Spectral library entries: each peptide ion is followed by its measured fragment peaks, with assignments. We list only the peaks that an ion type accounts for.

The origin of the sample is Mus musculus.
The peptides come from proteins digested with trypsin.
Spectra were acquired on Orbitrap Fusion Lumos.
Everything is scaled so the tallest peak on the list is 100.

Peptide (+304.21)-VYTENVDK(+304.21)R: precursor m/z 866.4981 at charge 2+
```
• 607.4224/100 y2
• 404.2832/29 b1
• 1328.7140/23 y8
• 1125.5752/18 b7
• 305.2149/17 cleaved tag
• 376.2883/14 a1
• 175.1190/12 y1
• 590.3951/10 y2-NH3
• 935.5596/9 y5
• 567.3467/6 b2
• 918.5319/6 y5-NH3
• 911.4874/6 b5
• 1165.6455/5 y7
• 705.4210/5 y3-NH3
• 797.4395/3 b4
• 1064.6039/3 y6
• 1311.6985/3 y8-NH3
• 468.2813/2 y5^2
```
P(correct): 99%

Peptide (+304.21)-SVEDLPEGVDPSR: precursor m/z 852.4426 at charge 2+
```
• 359.2031/100 y3
• 735.3839/22 b4
• 175.1179/19 y1
• 848.4669/8 b5
• 392.2457/8 b1
• 969.4982/7 y9
• 630.3200/7 y6
• 305.2137/6 cleaved tag
• 341.1926/5 y3-H2O
• 491.3148/4 b2
• 498.2198/4 int(PEGVD)
• 620.3586/3 b3
• 856.4088/3 y8
• 245.1238/3 y2-NH3
• 227.1023/2 int(PE)
• 463.3194/2 a2
• 284.1237/2 int(PEG)
• 185.0912/2 int(PS)
• 592.3643/2 a3
• 112.0865/1 immonium R-NH3
• 199.1076/1 int(PE-CO)
```
P(correct): 99%

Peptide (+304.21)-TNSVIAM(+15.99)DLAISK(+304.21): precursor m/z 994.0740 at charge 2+
```
• 451.3180/100 y1
• 538.3500/62 y2
• 706.4035/56 b4
• 819.4877/44 b5
• 722.4716/42 y4
• 305.2131/31 cleaved tag
• 607.3354/28 b3
• 406.2609/24 b1
• 890.5233/21 b6
• 1104.6536/21 y8-CH4SO
• 651.4336/20 y3
• 962.0669/18 prec-CH4SO^2
• 678.4086/17 a4
• 520.3040/15 b2
• 835.5525/14 y5
• 1336.6970/10 b10
• 985.5516/10 prec-NH3^2
• 1217.7401/10 y9-CH4SO
• 791.4932/9 a5
• 950.5756/9 y6
• 688.3921/9 b4-H2O
• 1033.6204/8 y7-CH4SO
• 447.1916/7 int(IAM(+15.99)D)
• 1168.6470/7 y8
• 1152.5869/7 b8
```
P(correct): 99%